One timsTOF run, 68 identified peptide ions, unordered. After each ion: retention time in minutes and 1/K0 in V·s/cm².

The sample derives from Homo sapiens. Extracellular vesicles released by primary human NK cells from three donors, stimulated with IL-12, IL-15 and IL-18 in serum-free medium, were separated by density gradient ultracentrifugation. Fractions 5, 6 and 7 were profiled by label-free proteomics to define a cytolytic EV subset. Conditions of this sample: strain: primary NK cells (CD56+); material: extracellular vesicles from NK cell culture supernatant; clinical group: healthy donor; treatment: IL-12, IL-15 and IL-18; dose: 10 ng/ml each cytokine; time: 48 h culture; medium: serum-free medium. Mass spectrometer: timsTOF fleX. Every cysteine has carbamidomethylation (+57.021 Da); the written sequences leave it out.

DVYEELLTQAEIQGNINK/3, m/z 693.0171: 45.3 min, 1/K0 0.934
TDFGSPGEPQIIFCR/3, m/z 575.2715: 34.3 min, 1/K0 0.858
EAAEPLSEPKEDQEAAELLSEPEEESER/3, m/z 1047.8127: 31.9 min, 1/K0 1.063
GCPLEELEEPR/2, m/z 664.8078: 24.9 min, 1/K0 0.956
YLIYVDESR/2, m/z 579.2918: 24.5 min, 1/K0 0.903
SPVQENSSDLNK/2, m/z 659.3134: 9.0 min, 1/K0 0.920
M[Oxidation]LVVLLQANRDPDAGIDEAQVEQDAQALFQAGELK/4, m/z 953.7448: 55.2 min, 1/K0 1.153
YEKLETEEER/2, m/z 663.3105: 8.5 min, 1/K0 0.973
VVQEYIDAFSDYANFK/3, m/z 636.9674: 44.7 min, 1/K0 0.906
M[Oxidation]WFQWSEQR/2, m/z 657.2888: 29.2 min, 1/K0 0.922
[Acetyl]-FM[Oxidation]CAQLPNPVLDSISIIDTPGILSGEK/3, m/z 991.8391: 63.2 min, 1/K0 1.094
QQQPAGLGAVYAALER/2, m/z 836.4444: 37.5 min, 1/K0 1.055
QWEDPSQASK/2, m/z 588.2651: 10.4 min, 1/K0 0.881
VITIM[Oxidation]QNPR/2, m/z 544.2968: 12.0 min, 1/K0 0.880
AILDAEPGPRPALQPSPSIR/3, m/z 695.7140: 26.8 min, 1/K0 0.875
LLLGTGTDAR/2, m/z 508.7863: 17.6 min, 1/K0 0.886
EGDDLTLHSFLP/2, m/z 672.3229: 43.2 min, 1/K0 0.954
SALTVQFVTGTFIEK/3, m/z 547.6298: 43.0 min, 1/K0 0.878
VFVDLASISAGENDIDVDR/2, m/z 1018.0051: 42.6 min, 1/K0 1.164
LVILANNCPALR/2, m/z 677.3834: 28.2 min, 1/K0 0.958
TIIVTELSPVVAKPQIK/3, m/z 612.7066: 31.9 min, 1/K0 0.932
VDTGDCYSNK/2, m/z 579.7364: 8.0 min, 1/K0 0.876
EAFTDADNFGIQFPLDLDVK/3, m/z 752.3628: 56.5 min, 1/K0 0.900
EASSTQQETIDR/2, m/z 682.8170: 8.3 min, 1/K0 0.935
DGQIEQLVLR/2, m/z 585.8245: 30.1 min, 1/K0 0.871
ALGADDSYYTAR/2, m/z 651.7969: 16.3 min, 1/K0 0.930
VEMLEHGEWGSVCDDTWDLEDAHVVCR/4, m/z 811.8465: 37.3 min, 1/K0 0.959
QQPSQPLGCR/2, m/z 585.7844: 8.8 min, 1/K0 0.862
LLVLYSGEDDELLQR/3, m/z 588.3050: 40.0 min, 1/K0 0.864
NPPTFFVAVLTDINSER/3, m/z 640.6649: 56.1 min, 1/K0 0.932
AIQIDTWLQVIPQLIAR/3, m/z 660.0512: 62.7 min, 1/K0 0.921
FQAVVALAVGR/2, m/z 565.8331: 30.4 min, 1/K0 0.864
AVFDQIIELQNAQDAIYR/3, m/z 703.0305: 48.0 min, 1/K0 0.961
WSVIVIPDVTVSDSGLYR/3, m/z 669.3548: 53.0 min, 1/K0 0.941
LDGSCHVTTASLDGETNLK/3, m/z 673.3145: 19.5 min, 1/K0 0.880
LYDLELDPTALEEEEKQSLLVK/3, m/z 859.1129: 47.6 min, 1/K0 0.979
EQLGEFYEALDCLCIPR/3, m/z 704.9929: 52.9 min, 1/K0 0.965
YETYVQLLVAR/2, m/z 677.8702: 36.8 min, 1/K0 0.970
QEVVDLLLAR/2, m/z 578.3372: 37.4 min, 1/K0 0.911
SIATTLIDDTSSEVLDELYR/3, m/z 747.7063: 58.1 min, 1/K0 1.006
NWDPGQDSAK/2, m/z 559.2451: 10.2 min, 1/K0 0.880
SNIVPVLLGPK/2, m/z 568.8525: 32.5 min, 1/K0 0.870
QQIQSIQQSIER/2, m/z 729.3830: 18.8 min, 1/K0 0.985
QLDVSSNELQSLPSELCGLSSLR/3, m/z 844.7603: 50.7 min, 1/K0 1.086
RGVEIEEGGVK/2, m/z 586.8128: 9.8 min, 1/K0 0.887
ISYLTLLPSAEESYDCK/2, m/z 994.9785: 41.8 min, 1/K0 1.156
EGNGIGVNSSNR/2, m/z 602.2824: 8.5 min, 1/K0 0.888
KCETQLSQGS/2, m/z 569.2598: 7.4 min, 1/K0 0.860
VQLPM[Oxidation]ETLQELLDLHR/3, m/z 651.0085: 46.9 min, 1/K0 0.883
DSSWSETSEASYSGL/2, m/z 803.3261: 33.9 min, 1/K0 1.000
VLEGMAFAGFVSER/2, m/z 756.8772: 40.7 min, 1/K0 1.017
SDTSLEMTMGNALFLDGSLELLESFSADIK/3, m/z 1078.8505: 65.4 min, 1/K0 1.166
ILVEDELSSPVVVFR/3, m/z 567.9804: 45.5 min, 1/K0 0.890
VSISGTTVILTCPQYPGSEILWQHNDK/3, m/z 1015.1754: 43.1 min, 1/K0 1.048
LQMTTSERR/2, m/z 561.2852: 8.1 min, 1/K0 0.879
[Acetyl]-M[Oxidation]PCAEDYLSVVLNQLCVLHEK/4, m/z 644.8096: 50.7 min, 1/K0 0.872
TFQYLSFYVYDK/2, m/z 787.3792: 41.9 min, 1/K0 1.045
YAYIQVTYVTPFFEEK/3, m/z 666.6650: 49.1 min, 1/K0 0.937
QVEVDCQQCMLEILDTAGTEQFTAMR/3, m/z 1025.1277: 53.6 min, 1/K0 1.170
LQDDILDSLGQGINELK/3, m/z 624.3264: 50.2 min, 1/K0 0.931
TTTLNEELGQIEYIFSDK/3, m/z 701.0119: 55.2 min, 1/K0 0.914
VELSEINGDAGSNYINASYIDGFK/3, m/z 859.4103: 42.8 min, 1/K0 1.043
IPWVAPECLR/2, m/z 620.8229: 32.0 min, 1/K0 0.940
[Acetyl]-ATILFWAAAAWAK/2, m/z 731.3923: 45.0 min, 1/K0 1.017
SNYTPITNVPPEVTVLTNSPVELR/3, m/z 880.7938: 48.4 min, 1/K0 1.006
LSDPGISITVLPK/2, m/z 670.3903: 34.8 min, 1/K0 0.973
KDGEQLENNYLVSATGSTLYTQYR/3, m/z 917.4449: 32.5 min, 1/K0 1.005
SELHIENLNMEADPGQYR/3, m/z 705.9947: 27.8 min, 1/K0 0.868